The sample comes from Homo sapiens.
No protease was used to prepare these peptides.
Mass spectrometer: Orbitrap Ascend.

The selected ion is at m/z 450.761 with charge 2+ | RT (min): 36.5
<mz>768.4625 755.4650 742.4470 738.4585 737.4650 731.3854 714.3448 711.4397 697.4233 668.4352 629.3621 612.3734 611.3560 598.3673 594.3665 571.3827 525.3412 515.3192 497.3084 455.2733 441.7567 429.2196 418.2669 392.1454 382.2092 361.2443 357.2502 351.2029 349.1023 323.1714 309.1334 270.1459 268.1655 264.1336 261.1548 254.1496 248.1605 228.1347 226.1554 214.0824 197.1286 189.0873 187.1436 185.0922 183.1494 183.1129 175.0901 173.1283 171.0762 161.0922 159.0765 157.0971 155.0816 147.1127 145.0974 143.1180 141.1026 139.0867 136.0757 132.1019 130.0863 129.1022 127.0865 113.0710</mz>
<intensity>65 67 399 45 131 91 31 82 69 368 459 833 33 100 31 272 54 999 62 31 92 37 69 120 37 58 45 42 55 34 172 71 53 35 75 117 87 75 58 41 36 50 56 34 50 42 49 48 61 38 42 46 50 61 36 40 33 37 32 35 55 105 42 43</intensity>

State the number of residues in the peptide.
Residues: 9.

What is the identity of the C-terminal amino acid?
Lysine, symbol K.

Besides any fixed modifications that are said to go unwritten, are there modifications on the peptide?
None.

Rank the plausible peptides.
GTLNPGLTK
Confidence: 99%

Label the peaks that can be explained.
ion	m/z
y(1)-H2O	129.1022
y(1)-NH3	130.0863
y(1)	147.1127
b(2)	159.0765
y(2)	248.1605
b(3)-H2O	254.1496
int. PGL	268.1655
y(3)	361.2443
int. LNPG	382.2092
y(4)	418.2669
precursor-H2O(2+)	441.7567
y(5)-H2O	497.3084
y(5)	515.3192
y(6)-H2O	611.3560
y(6)	629.3621
y(7)	742.4470